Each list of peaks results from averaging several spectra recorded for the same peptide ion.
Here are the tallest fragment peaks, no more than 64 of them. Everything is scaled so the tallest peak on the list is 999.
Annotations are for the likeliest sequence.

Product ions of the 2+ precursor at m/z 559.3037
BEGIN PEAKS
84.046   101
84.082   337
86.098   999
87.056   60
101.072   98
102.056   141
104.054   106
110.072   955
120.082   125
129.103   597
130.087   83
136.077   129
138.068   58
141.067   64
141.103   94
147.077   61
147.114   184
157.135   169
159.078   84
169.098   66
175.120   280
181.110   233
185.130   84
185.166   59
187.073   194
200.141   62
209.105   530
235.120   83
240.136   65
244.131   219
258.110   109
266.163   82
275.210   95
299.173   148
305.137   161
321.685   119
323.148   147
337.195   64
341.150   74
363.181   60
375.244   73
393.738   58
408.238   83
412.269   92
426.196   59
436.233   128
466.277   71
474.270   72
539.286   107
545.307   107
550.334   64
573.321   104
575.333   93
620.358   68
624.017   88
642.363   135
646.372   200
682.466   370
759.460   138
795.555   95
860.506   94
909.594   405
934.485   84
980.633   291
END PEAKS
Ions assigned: 147.114 y1 +K; 275.210 y2 +K; 412.269 y3 +H; 575.333 y4 +Y; 646.372 y5 +A; 759.460 y6 +L; 860.506 y7 +T; 466.277 y8++ +A; 187.073 b2 +AD; 258.110 b3 +A; 129.103 y1-H2O; 130.087 y1-NH3; 341.150 b4-H2O; 159.078 a2; 84.082 Imm-K-NH3; 86.098 Imm-L/I; 110.072 Imm-H; 136.077 Imm-Y
Assignment: ADATLAYHKK (near certain, 99%)
Mods: none; Formula: C50H80N14O15; Calculated mass: 1116.5928 Da; Matched intensity: 43%; Source protein: ADP-L-glycero-D-manno-heptose-6-epimerase (hldD, P67910); Protein's organism: Escherichia coli; Residues the ladder does not order: A1-D2

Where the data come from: The material is from Escherichia coli. Note that fragmentation was by HCD.